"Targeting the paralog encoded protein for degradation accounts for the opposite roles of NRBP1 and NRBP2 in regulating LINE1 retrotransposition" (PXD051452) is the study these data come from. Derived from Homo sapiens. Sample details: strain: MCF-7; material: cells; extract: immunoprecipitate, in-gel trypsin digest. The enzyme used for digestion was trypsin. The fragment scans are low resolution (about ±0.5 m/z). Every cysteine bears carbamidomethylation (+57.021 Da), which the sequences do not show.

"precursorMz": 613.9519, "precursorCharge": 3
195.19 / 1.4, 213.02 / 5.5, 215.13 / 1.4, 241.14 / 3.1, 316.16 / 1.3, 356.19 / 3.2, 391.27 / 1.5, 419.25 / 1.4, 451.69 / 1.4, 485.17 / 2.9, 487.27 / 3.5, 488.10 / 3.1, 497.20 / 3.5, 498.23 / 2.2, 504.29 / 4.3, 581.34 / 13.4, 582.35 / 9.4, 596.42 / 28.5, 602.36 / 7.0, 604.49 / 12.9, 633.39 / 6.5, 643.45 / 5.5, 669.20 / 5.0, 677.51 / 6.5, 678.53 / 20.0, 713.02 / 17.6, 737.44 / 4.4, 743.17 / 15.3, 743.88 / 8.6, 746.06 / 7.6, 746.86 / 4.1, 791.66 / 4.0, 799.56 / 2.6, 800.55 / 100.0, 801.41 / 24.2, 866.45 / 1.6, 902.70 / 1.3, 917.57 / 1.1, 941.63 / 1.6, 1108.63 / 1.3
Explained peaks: y4 at 504.29, y5 +E at 633.39, y11++ at 678.53, y12++ +E at 743.17, y13++ +D at 800.55, b2 +(+26.02)-DV at 241.14, b3 +D at 356.19, b4 +E at 485.17, b7 +AYM(+15.99) at 866.45, b10++ +NKV at 604.49, y4-NH3 at 487.27, a2 at 213.02
Proposed peptide: (+26.02)-DVDEAYM(+15.99)NKVELESR
ID confidence: leaning, 80%
Measured neutral mass: 1838.834 Da